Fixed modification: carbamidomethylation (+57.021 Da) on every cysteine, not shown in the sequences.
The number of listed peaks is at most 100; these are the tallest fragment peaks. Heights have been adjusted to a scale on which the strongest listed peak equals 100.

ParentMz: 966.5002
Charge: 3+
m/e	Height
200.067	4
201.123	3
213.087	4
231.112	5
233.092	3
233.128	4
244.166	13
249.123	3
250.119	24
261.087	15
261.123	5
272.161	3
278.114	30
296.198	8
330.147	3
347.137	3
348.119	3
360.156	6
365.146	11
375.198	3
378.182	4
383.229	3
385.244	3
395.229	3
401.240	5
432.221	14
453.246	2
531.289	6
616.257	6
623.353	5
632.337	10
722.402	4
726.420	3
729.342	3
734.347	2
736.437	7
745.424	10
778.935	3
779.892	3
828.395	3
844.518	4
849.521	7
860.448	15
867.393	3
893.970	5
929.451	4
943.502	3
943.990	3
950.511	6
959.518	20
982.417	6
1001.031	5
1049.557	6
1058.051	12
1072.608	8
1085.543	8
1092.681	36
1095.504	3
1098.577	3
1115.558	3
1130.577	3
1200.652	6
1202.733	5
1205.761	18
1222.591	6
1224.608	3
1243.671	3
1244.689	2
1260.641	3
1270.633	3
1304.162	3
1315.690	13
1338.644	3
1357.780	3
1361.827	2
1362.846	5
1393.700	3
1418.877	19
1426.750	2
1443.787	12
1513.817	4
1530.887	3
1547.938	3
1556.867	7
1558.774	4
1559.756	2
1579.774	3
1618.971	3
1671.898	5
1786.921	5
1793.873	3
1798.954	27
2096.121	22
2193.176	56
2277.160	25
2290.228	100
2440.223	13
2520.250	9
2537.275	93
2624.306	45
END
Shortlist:
1. FTFPDPPPLSPPVLGLHGVTFGYEGQK: highly likely, 85%
Modified residues: none | Calculated monoisotopic mass: 2896.4800 Da | Error: -0.4 ppm | Intensity explained: 26% | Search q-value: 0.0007 | Residues whose order the peaks leave open: F1-T2, F3-D5, P8-L9, P11-L16, G18-V19, F21-K27
Peak assignments:
231.112,b2-H2O+
249.123,b2+
360.156,internal-FPD
378.182,b3-H2O+
395.229,internal-PPLS
828.395,y7+
929.451,y8+
943.502,y18++
1085.543,y10+
1222.591,y11+
1798.954,y17+
2096.121,y20+
2193.176,y21+
2290.228,y22+

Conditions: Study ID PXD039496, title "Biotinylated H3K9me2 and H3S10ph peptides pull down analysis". The origin of the sample is Mus musculus. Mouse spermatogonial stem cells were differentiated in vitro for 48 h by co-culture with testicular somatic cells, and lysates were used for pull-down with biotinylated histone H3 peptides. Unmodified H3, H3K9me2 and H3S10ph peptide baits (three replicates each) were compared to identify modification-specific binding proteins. Sample details: strain: EGFP-SSC cell line; material: spermatogonial stem cell lysate; treatment: H3S10ph peptide bait; time: 48 h differentiation co-culture; extract: biotin-streptavidin peptide pull-down, on-bead digest. Digestion: trypsin. Acquisition instrument: Orbitrap Fusion Lumos. These are deconvoluted peaks, so an ion of higher charge, the precursor included, can appear at its 1+ m/z.